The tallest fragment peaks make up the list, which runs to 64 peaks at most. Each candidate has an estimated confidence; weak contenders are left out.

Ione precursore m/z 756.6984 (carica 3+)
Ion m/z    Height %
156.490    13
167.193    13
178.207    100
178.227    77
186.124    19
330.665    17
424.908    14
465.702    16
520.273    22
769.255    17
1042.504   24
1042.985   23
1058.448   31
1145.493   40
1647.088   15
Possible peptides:
1. GKPVEK(+114.04)C(+57.02)PLSGAC(+57.02)YSPEFK (prob. 75%)
2. GK(+114.04)PVEKC(+57.02)PLSGAC(+57.02)YSPEFK (prob. 15%)
Too few site-determining ions to place the modification firmly.
Protein: Coatomer subunit alpha (COPA, P53621) | Location: 1179-1197 | Organism: Homo sapiens | Observed mass: 2267.073 Da
Ion assignments for the first candidate: 520.27 = y(4), 465.70 = y(7)^2, 1058.45 = y(9), 1145.49 = y(10), 186.12 = b(2)

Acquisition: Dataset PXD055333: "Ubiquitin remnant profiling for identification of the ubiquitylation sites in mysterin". The biological source of the sample is Homo sapiens. HEK293T lysates trypsin-digested; K-ε-GG ubiquitin remnant peptides enriched (PTMScan kit); EASY-nLC 1200 C18 120-min gradient; Orbitrap Fusion Lumos DDA, HCD 30%. Recorded for this sample: strain: HEK293T; material: cells; genotype: mysterin RING finger and RZ finger mutant (H4014N/H4509A) overexpression; extract: K-ε-GG ubiquitin remnant peptide enrichment. Digestion was done with trypsin. The spectra come from Orbitrap Fusion Lumos, and fragmentation was by HCD.